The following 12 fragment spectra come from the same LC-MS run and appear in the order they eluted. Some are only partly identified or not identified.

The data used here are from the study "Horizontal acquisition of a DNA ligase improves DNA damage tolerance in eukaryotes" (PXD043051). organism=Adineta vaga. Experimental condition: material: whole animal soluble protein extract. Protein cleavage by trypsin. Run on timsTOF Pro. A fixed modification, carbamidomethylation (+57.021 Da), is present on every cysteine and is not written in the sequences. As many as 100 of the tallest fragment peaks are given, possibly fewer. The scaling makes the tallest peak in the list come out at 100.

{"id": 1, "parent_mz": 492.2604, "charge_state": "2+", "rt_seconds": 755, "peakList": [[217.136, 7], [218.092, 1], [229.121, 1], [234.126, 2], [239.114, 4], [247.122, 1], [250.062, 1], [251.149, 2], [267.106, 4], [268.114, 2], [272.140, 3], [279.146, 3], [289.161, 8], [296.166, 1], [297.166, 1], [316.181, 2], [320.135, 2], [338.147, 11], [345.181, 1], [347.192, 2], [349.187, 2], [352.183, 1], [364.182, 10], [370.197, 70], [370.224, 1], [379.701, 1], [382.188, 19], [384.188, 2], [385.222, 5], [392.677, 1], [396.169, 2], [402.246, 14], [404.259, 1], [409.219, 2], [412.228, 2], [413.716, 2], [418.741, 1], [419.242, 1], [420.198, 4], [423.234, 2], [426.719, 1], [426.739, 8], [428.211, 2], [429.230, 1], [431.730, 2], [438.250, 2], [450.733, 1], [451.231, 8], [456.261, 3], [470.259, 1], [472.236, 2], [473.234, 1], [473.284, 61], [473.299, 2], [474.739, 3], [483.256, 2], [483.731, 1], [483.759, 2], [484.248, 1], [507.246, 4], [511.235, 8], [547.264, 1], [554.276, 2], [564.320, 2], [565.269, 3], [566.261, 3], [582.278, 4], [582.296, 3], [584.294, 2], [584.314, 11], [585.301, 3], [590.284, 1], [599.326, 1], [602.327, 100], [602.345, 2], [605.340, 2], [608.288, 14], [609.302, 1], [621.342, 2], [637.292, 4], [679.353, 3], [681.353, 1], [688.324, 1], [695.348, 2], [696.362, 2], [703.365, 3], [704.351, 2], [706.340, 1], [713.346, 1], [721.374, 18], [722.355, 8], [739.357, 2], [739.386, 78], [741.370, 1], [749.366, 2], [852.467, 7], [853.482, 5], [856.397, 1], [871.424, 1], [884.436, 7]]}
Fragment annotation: y3 at 289.161; y4 at 402.246; y5 at 473.284; y6 at 602.327; y7 at 739.386; y7^2+ at 370.197; y8 at 852.467; y8^2+ at 426.739; b3 at 382.188; b4 at 511.235; b5 at 582.278; b6 at 695.348; y4-17 at 385.222; y5-17 at 456.261; y6-18 at 584.314; y6-17 at 585.301; y7-18 at 721.374; y7-17 at 722.355; b3-18 at 364.182; a2 at 217.136; a5 at 554.276; precursor-18^2+ at 483.256; int IH at 251.149; int HEA-18 at 320.135; int HEA at 338.147; int IHEA at 451.231; precursor-18^2+ isotope at 483.759
Likeliest peptide: MIHEALGGR [99%]

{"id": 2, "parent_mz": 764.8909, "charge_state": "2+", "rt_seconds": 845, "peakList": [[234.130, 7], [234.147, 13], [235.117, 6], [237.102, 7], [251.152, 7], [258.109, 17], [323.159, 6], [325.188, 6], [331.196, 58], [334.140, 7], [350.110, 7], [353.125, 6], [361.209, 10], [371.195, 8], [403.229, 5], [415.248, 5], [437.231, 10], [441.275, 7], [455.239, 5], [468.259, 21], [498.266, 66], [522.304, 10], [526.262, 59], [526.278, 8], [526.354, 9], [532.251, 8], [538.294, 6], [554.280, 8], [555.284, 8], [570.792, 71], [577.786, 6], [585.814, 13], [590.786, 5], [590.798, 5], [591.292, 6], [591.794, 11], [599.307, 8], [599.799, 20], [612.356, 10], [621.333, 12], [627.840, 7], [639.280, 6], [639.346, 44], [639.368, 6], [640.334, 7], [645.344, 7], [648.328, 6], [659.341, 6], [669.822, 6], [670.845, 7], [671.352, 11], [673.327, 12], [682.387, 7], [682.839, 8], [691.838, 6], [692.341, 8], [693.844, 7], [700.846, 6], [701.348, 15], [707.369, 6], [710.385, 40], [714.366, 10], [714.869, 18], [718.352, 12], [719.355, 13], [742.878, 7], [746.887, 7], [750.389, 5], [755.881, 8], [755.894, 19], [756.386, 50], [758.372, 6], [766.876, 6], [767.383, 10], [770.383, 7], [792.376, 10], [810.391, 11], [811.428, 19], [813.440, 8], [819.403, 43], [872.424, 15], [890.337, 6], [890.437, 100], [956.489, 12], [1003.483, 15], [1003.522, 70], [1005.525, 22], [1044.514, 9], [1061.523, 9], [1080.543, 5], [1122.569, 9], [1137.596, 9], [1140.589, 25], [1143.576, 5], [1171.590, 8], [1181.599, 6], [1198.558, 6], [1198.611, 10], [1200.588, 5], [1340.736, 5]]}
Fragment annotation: no assignments
Likeliest peptide: unassigned

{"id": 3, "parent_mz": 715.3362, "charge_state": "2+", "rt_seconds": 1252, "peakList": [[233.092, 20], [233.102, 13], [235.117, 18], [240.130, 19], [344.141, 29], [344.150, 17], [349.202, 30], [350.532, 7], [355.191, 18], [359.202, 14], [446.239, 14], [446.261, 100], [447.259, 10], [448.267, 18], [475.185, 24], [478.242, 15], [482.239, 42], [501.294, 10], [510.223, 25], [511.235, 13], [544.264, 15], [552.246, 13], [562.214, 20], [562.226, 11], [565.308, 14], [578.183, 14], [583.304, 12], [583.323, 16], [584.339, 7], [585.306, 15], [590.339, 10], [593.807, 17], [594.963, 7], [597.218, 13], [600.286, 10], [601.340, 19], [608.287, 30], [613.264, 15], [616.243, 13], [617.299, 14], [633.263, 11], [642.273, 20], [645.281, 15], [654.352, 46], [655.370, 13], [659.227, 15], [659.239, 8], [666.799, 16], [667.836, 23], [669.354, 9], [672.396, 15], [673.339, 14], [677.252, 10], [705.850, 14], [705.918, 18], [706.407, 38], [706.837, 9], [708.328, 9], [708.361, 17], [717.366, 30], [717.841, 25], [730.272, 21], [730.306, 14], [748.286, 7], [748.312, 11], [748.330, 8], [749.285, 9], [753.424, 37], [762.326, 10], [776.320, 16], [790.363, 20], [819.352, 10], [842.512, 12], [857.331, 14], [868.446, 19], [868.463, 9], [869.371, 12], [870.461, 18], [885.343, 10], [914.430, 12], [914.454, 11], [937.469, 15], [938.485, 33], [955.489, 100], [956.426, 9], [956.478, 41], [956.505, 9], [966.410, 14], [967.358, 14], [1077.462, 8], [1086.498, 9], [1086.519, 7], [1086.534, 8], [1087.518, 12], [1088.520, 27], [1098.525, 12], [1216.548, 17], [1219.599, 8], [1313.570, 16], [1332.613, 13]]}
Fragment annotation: no assignments
Likeliest peptide: no reliable match

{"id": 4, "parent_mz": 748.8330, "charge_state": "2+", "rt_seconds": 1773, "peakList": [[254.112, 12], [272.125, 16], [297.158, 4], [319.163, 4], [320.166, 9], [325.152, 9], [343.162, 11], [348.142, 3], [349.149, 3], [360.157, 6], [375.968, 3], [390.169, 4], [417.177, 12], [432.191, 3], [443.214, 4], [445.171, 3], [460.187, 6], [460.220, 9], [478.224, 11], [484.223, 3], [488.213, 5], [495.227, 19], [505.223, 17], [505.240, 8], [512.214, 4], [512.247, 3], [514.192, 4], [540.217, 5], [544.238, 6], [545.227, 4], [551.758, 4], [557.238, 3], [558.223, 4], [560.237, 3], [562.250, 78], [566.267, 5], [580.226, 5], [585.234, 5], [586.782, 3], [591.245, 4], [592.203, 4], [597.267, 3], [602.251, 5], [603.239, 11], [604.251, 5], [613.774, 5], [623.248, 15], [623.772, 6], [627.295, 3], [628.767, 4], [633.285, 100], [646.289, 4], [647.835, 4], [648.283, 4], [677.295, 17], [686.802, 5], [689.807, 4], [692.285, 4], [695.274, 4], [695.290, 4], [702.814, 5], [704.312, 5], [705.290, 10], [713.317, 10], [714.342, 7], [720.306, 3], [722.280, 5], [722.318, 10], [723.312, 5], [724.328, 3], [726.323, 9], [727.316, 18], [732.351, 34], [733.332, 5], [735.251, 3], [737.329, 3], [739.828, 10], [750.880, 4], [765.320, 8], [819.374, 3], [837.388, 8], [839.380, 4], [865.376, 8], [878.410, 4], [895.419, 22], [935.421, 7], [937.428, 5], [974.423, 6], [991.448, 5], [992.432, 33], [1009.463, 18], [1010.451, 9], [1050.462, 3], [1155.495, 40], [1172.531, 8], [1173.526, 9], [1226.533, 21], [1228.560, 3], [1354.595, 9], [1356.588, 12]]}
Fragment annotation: no assignments
Likeliest peptide: no peptide assigned

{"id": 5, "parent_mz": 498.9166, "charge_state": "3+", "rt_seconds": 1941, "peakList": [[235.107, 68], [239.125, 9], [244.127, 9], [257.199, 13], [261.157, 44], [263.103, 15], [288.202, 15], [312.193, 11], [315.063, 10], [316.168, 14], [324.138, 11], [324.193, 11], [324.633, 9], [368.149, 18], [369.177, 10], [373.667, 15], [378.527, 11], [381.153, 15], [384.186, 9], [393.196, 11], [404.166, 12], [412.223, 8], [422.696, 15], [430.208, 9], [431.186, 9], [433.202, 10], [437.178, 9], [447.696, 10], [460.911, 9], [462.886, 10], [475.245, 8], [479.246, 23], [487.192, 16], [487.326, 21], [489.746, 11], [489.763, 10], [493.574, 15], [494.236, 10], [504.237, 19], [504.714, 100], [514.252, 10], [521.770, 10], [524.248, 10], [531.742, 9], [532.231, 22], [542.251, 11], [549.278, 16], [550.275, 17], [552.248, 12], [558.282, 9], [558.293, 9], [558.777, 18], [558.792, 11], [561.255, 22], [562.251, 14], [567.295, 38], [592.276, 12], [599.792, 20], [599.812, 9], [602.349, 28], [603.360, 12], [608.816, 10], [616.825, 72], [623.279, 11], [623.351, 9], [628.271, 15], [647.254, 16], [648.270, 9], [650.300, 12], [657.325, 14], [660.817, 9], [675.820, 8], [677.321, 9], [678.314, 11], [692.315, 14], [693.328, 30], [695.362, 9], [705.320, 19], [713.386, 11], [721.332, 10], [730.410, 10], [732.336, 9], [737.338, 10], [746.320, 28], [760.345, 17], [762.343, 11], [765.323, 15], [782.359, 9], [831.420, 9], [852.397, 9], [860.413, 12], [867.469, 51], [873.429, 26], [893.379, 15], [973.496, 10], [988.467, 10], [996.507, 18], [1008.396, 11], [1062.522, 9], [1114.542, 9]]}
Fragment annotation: no assignments
Likeliest peptide: unidentified

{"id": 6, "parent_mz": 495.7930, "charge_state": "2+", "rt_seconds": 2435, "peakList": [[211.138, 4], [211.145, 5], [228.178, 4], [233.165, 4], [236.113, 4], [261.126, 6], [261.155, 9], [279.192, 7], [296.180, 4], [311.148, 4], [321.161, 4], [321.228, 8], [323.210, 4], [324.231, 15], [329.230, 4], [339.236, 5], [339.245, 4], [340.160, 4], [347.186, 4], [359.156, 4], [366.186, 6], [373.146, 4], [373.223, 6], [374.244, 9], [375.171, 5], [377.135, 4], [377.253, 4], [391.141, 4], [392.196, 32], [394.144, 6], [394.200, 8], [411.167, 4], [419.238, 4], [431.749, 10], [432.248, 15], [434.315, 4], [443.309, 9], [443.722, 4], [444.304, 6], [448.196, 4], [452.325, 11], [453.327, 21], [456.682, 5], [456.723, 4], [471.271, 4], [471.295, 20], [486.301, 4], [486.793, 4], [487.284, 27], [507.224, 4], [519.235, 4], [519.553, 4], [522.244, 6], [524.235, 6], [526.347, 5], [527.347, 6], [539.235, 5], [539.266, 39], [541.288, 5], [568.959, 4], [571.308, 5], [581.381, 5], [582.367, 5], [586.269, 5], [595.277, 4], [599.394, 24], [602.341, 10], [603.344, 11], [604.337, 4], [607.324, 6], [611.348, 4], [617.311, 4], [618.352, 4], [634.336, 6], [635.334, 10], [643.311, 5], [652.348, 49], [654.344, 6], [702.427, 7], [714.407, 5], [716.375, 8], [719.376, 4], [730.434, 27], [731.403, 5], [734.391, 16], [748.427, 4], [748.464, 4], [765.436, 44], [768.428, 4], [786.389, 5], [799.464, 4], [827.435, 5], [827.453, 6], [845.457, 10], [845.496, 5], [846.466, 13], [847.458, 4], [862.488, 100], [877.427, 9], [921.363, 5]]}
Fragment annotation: y2 at 261.155; y3 at 392.196; y4 at 539.266; y5 at 652.348; y6 at 765.436; y7 at 862.488; y7^2+ at 431.749; b3 at 339.236; b4 at 452.325; b5 at 599.394; b6 at 730.434; y3-17 at 375.171; y4-17 at 522.244; y7-17 at 845.457; b3-18 at 321.228; b4-18 at 434.315; b5-18 at 581.381; b5-17 at 582.367; b7-17 at 827.453; precursor-18^2+ at 486.793; precursor-17^2+ at 487.284; int PI at 211.145; int PIL at 324.231; int ILF at 374.244; int PILF at 471.295; int PILFM at 602.341
Likeliest peptide: KPILFMNK [99%]

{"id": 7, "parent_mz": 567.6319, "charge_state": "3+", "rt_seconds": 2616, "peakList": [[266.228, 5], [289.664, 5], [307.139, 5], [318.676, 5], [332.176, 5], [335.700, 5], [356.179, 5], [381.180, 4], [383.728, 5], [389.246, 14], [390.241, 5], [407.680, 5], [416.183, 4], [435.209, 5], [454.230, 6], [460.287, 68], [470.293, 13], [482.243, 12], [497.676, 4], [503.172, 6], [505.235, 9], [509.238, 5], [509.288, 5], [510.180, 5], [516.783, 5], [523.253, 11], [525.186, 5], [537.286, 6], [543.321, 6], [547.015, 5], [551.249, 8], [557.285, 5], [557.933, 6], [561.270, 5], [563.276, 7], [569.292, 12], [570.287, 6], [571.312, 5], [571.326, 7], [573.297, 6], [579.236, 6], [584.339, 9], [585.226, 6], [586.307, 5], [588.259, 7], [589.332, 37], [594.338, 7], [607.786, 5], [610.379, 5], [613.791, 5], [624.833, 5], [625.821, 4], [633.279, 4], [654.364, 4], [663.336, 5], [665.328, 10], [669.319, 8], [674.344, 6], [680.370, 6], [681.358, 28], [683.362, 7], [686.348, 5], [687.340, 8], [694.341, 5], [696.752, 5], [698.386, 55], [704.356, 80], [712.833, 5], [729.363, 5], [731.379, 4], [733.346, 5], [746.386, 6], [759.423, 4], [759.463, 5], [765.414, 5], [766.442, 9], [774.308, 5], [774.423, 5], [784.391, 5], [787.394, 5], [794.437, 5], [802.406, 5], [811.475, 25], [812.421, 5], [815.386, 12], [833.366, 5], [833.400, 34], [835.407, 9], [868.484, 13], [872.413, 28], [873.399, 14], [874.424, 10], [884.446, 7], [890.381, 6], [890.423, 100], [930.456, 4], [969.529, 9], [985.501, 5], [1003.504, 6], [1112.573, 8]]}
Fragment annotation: y3 at 389.246; y4 at 460.287; y5 at 589.332; y6 at 704.356; y7 at 833.400; y8 at 890.423; y9 at 1003.504; b4 at 470.293; b5 at 584.339; b6 at 698.386; b7 at 811.475; b8 at 868.484; b10 at 1112.573; y5-18 at 571.326; y6-18 at 686.348; y6-17 at 687.340; y7-18 at 815.386; y8-18 at 872.413; y8-17 at 873.399; y9-18 at 985.501; y11-17^2+ at 607.786; b6-18 at 680.370; b6-17 at 681.358; b7-17 at 794.437
Likeliest peptide: IKLS[+27.9949]NNLGEDEATLR [55%]; [+27.9949]-IKLSNNLGEDEATLR [25%]; IK[+27.9949]LSNNLGEDEATLR [5%]; another sequence or form [15%]

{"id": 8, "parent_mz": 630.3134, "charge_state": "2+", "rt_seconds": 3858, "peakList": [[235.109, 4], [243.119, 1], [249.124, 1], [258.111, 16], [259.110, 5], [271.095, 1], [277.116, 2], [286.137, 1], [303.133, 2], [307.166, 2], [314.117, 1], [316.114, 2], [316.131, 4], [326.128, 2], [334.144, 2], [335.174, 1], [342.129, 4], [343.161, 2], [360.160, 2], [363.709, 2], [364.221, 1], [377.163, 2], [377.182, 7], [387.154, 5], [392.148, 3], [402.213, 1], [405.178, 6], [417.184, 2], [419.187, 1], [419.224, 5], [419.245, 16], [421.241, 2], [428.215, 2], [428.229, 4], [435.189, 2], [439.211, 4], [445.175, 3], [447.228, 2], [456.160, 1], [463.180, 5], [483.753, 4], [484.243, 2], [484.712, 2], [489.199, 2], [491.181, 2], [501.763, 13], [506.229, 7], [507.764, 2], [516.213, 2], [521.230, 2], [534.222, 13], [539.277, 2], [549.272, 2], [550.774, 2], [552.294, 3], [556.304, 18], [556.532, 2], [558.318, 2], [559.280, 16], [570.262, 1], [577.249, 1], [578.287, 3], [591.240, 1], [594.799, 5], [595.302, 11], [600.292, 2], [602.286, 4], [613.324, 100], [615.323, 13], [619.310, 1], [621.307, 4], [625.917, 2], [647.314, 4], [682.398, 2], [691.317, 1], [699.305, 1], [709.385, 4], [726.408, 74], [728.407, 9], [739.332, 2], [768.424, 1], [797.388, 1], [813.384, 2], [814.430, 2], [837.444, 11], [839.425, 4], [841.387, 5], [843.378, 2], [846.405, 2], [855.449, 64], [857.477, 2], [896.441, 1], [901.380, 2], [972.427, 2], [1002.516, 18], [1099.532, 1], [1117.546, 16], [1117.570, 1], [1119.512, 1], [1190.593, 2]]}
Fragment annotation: y3 at 419.245; y4 at 556.304; y5 at 613.324; y5^2+ at 307.166; y6 at 726.408; y6^2+ at 363.709; y7 at 855.449; y7^2+ at 428.229; y8 at 1002.516; y8^2+ at 501.763; y9 at 1117.546; y9^2+ at 559.280; y10^2+ at 594.799; b3 at 258.111; b4 at 405.178; b5 at 534.222; b6 at 647.314; b8 at 841.387; b9 at 972.427; y3-17 at 402.213; y4-17 at 539.277; y6-17 at 709.385; y7-18 at 837.444; y7-18^2+ at 419.224; y9-18 at 1099.532; y9-17^2+ at 550.774; b5-18 at 516.213; a4 at 377.182; a5 at 506.229; a6 at 619.310; precursor-18^2+ at 621.307; int GHM at 326.128; int DFE at 392.148; int IGHM at 439.211; int FEIG at 447.228; int ADFE at 463.180
Likeliest peptide: AADFEIGHMLR [99%]

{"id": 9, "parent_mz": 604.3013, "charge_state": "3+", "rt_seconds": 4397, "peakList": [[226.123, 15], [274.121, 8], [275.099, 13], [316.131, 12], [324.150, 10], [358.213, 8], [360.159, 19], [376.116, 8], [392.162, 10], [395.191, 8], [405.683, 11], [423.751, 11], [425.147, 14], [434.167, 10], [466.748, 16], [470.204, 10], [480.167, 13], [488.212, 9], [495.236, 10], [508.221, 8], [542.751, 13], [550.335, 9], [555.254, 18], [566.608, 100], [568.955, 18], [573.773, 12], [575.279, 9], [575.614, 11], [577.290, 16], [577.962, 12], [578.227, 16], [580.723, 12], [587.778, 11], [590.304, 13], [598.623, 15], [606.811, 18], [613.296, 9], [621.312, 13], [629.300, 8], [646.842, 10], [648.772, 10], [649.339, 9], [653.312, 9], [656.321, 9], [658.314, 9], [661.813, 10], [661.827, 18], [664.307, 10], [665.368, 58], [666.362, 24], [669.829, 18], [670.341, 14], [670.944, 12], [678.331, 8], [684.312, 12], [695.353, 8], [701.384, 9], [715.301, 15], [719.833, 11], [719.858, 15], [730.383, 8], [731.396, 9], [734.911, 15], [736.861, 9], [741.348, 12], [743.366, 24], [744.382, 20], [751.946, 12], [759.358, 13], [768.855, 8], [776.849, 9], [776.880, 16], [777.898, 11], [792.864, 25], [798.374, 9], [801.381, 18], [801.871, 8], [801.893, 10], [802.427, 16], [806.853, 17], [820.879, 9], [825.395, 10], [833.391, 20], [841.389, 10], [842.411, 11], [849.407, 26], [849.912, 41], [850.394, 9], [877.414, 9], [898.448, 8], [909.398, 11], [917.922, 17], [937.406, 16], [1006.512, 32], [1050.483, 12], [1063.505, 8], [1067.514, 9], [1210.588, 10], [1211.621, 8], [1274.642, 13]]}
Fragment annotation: no assignments
Likeliest peptide: not identified

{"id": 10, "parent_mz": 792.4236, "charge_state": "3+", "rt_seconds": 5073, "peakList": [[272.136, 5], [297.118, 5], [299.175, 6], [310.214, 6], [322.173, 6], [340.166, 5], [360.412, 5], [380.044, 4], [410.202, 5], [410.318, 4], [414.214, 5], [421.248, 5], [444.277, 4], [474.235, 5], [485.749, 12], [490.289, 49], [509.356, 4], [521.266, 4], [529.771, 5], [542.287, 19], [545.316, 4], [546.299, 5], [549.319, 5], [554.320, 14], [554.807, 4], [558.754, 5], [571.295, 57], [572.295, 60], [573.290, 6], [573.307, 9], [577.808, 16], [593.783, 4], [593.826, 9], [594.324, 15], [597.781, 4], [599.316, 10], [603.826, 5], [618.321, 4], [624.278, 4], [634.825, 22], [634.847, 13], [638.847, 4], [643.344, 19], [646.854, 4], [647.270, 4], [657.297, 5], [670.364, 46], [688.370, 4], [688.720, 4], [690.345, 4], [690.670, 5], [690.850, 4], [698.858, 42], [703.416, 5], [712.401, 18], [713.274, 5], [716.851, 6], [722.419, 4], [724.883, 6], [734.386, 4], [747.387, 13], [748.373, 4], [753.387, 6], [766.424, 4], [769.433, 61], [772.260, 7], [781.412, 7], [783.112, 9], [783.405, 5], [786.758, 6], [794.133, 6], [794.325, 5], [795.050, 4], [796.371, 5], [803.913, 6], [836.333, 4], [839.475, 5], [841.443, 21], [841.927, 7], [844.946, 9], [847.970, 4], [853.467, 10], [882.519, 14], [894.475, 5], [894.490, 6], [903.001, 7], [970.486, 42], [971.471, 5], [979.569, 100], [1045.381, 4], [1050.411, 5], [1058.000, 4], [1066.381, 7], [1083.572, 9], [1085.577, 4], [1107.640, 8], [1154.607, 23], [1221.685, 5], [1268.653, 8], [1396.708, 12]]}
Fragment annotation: no assignments
Likeliest peptide: no peptide assigned

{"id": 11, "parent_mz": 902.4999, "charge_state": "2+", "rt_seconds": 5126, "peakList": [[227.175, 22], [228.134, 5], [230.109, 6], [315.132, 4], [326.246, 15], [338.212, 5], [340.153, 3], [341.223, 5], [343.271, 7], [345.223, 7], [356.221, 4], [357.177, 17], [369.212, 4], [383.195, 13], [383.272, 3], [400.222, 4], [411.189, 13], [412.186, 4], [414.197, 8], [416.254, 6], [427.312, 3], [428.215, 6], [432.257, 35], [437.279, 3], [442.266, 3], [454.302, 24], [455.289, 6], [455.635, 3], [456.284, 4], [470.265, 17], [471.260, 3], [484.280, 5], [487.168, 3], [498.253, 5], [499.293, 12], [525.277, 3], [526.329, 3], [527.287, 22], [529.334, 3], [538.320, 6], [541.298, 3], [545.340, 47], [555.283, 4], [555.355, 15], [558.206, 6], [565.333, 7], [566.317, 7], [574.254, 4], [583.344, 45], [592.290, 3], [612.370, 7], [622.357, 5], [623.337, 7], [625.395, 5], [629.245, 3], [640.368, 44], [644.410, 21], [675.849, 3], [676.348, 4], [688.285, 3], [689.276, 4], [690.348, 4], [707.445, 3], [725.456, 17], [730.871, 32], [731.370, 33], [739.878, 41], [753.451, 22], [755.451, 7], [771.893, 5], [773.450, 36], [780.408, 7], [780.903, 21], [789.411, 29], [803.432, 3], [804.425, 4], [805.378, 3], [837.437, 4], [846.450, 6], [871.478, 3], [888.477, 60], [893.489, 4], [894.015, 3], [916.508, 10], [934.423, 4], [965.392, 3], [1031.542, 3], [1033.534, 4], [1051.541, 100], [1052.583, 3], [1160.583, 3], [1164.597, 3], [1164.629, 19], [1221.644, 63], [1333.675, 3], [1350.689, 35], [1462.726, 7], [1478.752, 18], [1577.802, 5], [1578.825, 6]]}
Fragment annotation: y3 at 345.223; y4 at 432.257; y5 at 545.340; y6 at 644.410; y7 at 773.450; y8 at 888.477; y9 at 1051.541; y10 at 1164.629; y11 at 1221.644; y12 at 1350.689; y12^2+ at 675.849; y13 at 1478.752; y13^2+ at 739.878; y14^2+ at 789.411; b2 at 227.175; b3 at 326.246; b4 at 454.302; b5 at 583.344; b6 at 640.368; b7 at 753.451; b8 at 916.508; b9 at 1031.542; b10 at 1160.583; y9-18 at 1033.534; y12-17 at 1333.675; y13-18^2+ at 730.871; y13-17^2+ at 731.370; y14-18^2+ at 780.408; y14-17^2+ at 780.903; y15-17^2+ at 837.437; b4-17 at 437.279; b5-18 at 565.333; b5-17 at 566.317; b6-18 at 622.357; b6-17 at 623.337; a6 at 612.370; a7 at 725.456; precursor-18^2+ at 893.489; int VQ at 228.134; int QEG at 315.132; int VQE at 357.177; int VQEG at 414.197; int QEGI at 428.215; y12^2+ isotope at 676.348
Likeliest peptide: LIVQEGIYDQ[+0.9840]VLSGLR [99%]

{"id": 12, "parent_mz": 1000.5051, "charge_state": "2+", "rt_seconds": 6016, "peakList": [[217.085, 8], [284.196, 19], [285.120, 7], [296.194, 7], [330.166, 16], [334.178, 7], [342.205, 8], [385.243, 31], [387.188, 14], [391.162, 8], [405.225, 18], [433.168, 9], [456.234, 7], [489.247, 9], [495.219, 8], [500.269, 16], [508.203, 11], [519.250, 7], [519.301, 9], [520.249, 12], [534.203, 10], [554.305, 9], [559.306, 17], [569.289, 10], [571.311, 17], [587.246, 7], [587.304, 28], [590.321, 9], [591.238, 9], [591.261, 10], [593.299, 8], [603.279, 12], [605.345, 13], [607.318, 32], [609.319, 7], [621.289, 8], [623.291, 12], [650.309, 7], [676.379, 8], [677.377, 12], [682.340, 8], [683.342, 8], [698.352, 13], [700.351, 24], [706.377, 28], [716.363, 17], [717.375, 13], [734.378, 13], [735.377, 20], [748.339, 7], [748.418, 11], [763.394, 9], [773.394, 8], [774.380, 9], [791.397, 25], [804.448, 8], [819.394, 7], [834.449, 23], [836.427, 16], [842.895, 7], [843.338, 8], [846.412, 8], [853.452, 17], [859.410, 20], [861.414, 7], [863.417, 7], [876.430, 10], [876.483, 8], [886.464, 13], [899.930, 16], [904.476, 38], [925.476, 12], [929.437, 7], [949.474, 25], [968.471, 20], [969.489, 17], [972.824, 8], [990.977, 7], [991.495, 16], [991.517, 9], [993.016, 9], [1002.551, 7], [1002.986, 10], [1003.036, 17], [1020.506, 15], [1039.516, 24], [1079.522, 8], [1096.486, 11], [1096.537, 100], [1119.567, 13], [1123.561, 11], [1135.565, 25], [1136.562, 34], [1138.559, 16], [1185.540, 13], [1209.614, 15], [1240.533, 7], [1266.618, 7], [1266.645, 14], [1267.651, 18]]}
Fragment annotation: y5 at 607.318; y6 at 706.377; y7 at 853.452; y8 at 968.471; y9 at 1039.516; y10 at 1096.537; y11 at 1209.614; y12 at 1266.645; b3 at 284.196; b4 at 385.243; b5 at 500.269; b6 at 587.304; b7 at 734.378; b8 at 791.397; b9 at 904.476; y7-17 at 836.427; y10-17 at 1079.522; y13-18^2+ at 698.352; b6-18 at 569.289; b7-18 at 716.363; b8-18 at 773.394; b9-18 at 886.464; a6 at 559.306; a8 at 763.394; a9 at 876.483; precursor-18^2+ at 991.495; int ITD at 330.166; int FVS at 334.178; int GADF at 391.162; y12 isotope at 1267.651
Likeliest peptide: GIITDSFGIGADFVSEIMK [75%]; another sequence or form [25%]